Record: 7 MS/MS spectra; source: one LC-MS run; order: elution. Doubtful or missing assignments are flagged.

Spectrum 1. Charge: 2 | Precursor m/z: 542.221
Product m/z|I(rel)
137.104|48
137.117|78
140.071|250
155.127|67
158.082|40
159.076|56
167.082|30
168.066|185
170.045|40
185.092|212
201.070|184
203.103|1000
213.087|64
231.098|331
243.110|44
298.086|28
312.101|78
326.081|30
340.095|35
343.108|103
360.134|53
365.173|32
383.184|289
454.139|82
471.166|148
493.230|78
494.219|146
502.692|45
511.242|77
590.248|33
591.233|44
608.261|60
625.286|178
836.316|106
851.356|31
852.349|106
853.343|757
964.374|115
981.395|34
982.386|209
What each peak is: 137.117 = y1-18, 155.127 = y1, 203.103 = a2, 213.087 = b2-18, 231.098 = b2, 243.110 = int(NQ), 343.108 = int(C[+125.0477]N), 365.173 = y2-18, 383.184 = y2, 471.166 = int(C[+125.0477]NQ), 493.230 = y3-18, 494.219 = y3-17, 511.242 = y3, 608.261 = y4-17, 625.286 = y4, 836.316 = y5-17, 853.343 = y5, 964.374 = y6-18, 982.386 = y6
Best match: TEC[+125.0477]NQC[+125.0477]K[+8.0142]
Confidence in the match: 0.90

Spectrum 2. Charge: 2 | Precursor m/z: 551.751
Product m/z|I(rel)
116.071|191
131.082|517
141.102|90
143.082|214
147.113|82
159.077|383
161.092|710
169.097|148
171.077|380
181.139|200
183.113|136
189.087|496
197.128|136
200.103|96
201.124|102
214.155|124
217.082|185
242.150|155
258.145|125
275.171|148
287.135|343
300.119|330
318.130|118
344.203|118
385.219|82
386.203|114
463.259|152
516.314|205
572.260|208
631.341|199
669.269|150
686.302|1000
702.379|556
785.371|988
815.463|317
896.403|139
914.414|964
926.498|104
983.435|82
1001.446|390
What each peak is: 161.092 = a2, 171.077 = b2-18, 181.139 = y1, 189.087 = b2, 217.082 = int(SE), 300.119 = b3-18, 318.130 = b3, 344.203 = y2, 572.260 = y3, 686.302 = y4, 785.371 = y5, 896.403 = y6-18, 914.414 = y6, 983.435 = y7-18, 1001.446 = y7
Best match: TSEVNC[+125.0477]YR[+6.0201]
Confidence in the match: 0.90

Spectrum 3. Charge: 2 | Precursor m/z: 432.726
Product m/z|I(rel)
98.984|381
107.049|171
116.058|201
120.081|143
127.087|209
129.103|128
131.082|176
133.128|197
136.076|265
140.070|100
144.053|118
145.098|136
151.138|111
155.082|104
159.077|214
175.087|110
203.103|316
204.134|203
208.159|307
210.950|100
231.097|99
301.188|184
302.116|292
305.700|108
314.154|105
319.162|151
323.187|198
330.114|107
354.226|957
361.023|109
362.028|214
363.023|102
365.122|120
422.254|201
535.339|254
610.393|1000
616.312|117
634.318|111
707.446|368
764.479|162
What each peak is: 133.128 = y1-18, 151.138 = y1, 208.159 = y2, 302.116 = a2, 323.187 = y3, 330.114 = b2, 422.254 = y4, 535.339 = y5
Best match: TC[+125.0477]LVDGK[+4.0251]
Confidence in the match: 0.70
Competing matches: TC[+125.0477]IVDGK[+4.0251] (0.20)

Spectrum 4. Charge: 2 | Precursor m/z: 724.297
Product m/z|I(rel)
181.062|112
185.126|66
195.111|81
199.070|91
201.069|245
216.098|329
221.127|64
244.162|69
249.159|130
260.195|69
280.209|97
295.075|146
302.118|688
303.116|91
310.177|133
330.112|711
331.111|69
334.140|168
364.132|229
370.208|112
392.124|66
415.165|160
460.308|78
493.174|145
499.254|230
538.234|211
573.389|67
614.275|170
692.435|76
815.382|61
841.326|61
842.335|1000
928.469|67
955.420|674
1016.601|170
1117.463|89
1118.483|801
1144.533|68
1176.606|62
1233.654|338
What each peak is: 185.126 = y1, 302.118 = a2, 330.112 = b2, 370.208 = y3, 493.174 = b3, 499.254 = y4, 614.275 = y5, 842.335 = y6, 955.420 = y7, 1118.483 = y8
Best match: TC[+125.0477]YIC[+125.0477]DEQGR[+10.0083]
Confidence in the match: 0.90

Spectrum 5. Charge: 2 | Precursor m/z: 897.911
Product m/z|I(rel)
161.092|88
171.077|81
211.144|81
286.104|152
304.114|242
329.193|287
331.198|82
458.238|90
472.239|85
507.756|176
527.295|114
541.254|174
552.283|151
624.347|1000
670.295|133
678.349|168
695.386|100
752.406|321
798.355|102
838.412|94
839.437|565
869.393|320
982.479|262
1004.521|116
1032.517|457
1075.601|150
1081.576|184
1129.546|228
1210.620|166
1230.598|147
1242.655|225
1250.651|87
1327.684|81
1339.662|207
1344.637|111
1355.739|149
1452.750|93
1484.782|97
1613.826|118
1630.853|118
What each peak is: 161.092 = a2, 171.077 = b2-18, 286.104 = b3-18, 304.114 = b3, 541.254 = y4, 670.295 = y5, 798.355 = y6, 869.393 = y7, 982.479 = y8, 1129.546 = y9, 1230.598 = y10, 1344.637 = y11
Best match: TSDFNTFLAQEGC[+125.0477]TK[+8.0142]
Confidence in the match: 0.90

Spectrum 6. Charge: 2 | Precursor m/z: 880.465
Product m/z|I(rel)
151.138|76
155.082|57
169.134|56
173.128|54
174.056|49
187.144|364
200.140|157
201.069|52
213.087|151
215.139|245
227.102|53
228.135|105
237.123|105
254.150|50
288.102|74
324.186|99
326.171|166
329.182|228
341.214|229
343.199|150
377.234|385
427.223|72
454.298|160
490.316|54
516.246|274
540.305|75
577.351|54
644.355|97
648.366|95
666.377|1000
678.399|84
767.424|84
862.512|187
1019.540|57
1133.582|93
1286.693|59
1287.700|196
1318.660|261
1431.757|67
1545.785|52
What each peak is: 151.138 = y1, 187.144 = a2, 215.139 = b2, 329.182 = b3, 377.234 = y3, 427.223 = int(SLPE), 490.316 = y4, 577.351 = y5, 678.399 = y6, 1019.540 = y8, 1133.582 = y9, 1318.660 = y11, 1431.757 = y12, 1545.785 = y13
Best match: TLNLGQNC[+125.0477]ITSLPEK[+4.0251]
Confidence in the match: 0.90

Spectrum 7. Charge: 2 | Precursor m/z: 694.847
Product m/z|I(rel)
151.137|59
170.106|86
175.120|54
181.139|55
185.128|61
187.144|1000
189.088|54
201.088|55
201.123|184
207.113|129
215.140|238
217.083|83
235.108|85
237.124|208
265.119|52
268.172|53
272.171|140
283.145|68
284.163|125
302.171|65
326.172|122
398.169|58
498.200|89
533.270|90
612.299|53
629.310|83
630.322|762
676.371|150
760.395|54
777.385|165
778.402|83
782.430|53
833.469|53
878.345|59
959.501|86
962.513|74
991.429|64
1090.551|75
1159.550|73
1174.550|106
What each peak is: 151.137 = y1, 187.144 = a2, 201.123 = int(LS), 207.113 = int(SF-28), 215.140 = b2, 235.108 = int(SF), 284.163 = b3-18, 302.171 = b3, 398.169 = int(SFY), 533.270 = y4, 612.299 = b5, 630.322 = y5, 777.385 = y6, 1174.550 = y9
Best match: TLSFYFPPC[+125.0477]GK[+4.0251]
Confidence in the match: 0.85

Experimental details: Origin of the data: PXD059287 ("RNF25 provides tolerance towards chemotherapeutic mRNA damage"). Species: Homo sapiens. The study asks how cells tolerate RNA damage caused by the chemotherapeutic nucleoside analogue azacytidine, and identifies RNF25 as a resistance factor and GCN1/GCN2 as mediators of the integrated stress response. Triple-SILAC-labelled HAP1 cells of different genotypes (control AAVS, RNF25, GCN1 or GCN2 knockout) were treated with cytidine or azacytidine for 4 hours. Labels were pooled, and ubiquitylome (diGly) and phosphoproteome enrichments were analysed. Conditions of this sample: strain: HAP1; material: cells; dose: 5 µM; time: 4 hours; extract: diGly (ubiquitin remnant) peptide enrichment. Protein cleavage by trypsin. Measured on Q Exactive Plus (HCD).